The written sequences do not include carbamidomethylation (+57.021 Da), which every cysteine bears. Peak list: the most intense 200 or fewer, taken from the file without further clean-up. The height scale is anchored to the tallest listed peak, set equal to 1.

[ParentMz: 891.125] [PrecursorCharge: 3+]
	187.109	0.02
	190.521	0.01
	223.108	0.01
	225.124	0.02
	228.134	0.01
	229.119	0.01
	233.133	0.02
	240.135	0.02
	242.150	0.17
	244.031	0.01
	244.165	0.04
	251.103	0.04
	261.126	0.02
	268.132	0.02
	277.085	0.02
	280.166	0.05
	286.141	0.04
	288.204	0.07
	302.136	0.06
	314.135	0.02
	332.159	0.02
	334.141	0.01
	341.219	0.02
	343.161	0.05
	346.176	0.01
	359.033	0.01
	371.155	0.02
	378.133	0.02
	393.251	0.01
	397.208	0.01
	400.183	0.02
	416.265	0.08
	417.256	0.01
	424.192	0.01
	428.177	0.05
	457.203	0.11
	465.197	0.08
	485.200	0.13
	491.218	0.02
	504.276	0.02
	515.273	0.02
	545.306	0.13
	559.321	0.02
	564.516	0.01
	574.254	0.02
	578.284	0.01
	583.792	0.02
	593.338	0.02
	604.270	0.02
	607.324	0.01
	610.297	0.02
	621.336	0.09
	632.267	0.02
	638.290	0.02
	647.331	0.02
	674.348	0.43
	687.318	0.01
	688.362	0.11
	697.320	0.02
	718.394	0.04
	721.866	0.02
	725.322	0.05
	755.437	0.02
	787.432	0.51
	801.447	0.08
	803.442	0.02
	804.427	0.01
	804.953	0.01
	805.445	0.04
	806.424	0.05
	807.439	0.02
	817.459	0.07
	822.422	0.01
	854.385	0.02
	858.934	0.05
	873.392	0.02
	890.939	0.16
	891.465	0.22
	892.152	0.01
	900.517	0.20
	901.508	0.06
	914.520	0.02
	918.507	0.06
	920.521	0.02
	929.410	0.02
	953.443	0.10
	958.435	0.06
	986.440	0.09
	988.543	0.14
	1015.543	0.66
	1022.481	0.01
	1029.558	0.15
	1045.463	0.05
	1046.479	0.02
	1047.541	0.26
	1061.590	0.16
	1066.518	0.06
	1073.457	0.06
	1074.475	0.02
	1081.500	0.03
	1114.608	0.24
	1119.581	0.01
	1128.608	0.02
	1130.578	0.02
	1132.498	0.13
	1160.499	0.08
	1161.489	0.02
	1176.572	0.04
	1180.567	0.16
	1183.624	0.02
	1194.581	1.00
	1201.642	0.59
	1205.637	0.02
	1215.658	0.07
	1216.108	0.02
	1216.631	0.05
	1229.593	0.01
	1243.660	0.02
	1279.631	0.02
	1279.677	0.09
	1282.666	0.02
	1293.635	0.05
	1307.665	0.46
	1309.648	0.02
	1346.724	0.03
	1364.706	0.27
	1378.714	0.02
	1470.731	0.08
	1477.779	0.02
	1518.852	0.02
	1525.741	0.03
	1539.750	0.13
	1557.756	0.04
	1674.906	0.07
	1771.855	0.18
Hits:
1. IQVE[Methyl]HPVTEM[Oxidation]IYSVDLIEEQIR - strong
Mods: methylation on E4 and oxidation on M10 | Elemental formula: C118H191N29O39S | Calculated monoisotopic mass: 2670.3575 Da | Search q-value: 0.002 | Residues the ladder does not order: I1-Q2, E4-H5, I21-R22
Annotated peaks:
ion	m/z
y2+	288.20
y3+	416.27
y4+	545.31
y5+	674.35
y6+	787.43
y7+	900.52
y8+	1015.54
y9+	1114.61
y10+	1201.64
y11+	1364.71
y12+	1477.78
b2+	242.15
b3+	341.22
b5+	621.34
b6+	718.39
b7+	817.46
b8+	918.51
b9+	1047.54
b10+	1194.58
b11+	1307.67
b12+	1470.73
b13+	1557.76
b15+	1771.86
y10-H2O+	1183.62
b2-NH3+	225.12
b9-H2O++	515.27
b10-CH4SO+	1130.58
b10-H2O+	1176.57
b13-H2O+	1539.75
a5+	593.34
a11+	1279.68
internal SV	187.11
internal YS-CO	223.11
internal QV	228.13
internal DL	229.12
internal M[Oxidation]I-CO	233.13
internal YS	251.10
internal M[Oxidation]I	261.13
internal EM[Oxidation]	277.09
internal SVD	302.14
internal TEM[Oxidation]	378.13
internal M[Oxidation]IY	424.19
internal YSVD	465.20
internal TEM[Oxidation]I	491.22
internal PVTEM[Oxidation]	574.25

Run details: Species: Arabidopsis thaliana. Conditions of this sample: strain: Col-0; material: root; treatment: biotin 150 µM, 1 h; extract: streptavidin pull-down of biotinylated proteins. Digestion was done with trypsin. Analysis was carried out on Q Exactive HF. Where isotope peaks gave a fragment's charge, it was converted to its singly charged m/z.